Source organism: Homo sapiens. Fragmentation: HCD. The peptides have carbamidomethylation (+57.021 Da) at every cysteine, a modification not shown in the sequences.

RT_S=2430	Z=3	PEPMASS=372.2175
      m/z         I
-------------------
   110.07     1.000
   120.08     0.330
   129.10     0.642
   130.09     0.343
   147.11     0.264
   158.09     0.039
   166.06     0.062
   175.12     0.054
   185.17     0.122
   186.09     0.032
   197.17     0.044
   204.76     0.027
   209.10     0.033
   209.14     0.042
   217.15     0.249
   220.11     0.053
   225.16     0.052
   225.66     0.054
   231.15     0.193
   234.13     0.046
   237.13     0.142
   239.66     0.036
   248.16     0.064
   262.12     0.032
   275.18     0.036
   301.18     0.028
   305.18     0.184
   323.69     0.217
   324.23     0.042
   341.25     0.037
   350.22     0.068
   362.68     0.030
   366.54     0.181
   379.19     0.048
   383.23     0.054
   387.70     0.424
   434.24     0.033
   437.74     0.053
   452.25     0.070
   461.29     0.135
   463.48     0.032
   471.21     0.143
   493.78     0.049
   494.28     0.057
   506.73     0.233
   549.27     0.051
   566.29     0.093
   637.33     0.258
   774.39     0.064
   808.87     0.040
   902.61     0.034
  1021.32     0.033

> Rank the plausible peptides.
1. KLVHANFGTK (prob. 0.99)

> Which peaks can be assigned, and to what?
110.07: H immonium | 120.08: F immonium | 129.10: y(1)-H2O | 130.09: y(1)-NH3 | 147.11: y(1) | 158.09: internal-AN-CO | 186.09: internal-AN | 209.10: internal-HA | 209.14: internal-VH-CO | 225.16: b(2)-NH3 | 231.15: b(4)-NH3++ | 234.13: internal-NF-CO | 237.13: internal-VH | 239.66: b(4)++ | 248.16: y(2) | 262.12: internal-NF | 275.18: b(5)++ | 305.18: y(3) | 323.69: b(6)-NH3++ | 324.23: b(3)-NH3 | 341.25: b(3) | 350.22: internal-LVH | 366.54: parent-NH3+++ | 379.19: y(7)-NH3++ | 387.70: y(7)++ | 434.24: y(4)-H2O | 452.25: y(4) | 461.29: b(4)-NH3 | 493.78: y(9)++ | 494.28: y(9)++ isotope | 549.27: y(5)-NH3 | 566.29: y(5) | 637.33: y(6) | 774.39: y(7)